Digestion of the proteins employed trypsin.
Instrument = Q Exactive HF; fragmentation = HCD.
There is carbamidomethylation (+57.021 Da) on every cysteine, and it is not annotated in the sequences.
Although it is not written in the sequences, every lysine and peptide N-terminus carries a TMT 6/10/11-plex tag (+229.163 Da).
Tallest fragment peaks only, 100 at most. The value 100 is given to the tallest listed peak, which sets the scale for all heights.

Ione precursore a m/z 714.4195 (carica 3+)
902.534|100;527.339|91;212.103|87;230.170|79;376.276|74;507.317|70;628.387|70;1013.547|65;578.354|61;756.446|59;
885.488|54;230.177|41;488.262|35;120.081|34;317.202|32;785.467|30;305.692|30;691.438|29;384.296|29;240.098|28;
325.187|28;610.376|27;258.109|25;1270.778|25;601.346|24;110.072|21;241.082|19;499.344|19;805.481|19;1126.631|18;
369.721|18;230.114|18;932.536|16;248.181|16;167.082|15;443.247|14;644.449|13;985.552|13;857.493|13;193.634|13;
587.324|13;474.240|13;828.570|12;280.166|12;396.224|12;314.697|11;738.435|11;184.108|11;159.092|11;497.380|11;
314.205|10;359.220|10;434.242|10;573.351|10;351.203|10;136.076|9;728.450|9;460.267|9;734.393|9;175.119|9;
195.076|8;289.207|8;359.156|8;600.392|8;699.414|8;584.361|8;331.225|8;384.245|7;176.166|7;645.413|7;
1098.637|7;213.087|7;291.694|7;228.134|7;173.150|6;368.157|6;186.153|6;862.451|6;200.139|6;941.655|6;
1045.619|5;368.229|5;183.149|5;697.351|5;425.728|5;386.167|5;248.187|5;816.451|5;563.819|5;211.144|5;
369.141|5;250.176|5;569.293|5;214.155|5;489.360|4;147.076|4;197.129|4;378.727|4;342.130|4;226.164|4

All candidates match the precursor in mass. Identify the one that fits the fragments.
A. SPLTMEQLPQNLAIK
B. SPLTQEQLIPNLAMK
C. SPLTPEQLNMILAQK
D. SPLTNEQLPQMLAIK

B, namely SPLTQEQLIPNLAMK.

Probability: 0.99
Fragment assignments: 902.534: y6 | 527.339: b3 | 212.103: int PN | 230.170: intact tag | 376.276: y1 | 507.317: y2 | 628.387: b4 | 1013.547: b7 | 578.354: y3 | 756.446: b5 | 885.488: b6 | 317.202: b1 | 691.438: y4 | 240.098: int QE-18 | 325.187: int IPN | 610.376: b4-18 | 258.109: int QE | 499.344: a3 | 805.481: y5 | 1126.631: b8 | 230.114: int TQ | 985.552: a7 | 857.493: a6 | 396.224: int PNLA | 738.435: b5-18 | 184.108: int PN-28 | 728.450: a5 | 289.207: a1 | 359.156: int TQE | 600.392: a4 | 1098.637: a8 | 228.134: int NL | 368.157: int QEQ-18 | 200.139: int NL-28 | 183.149: int PL-28 | 697.351: int PLTQEQ | 386.167: int QEQ | 211.144: int PL | 569.293: int PLTQE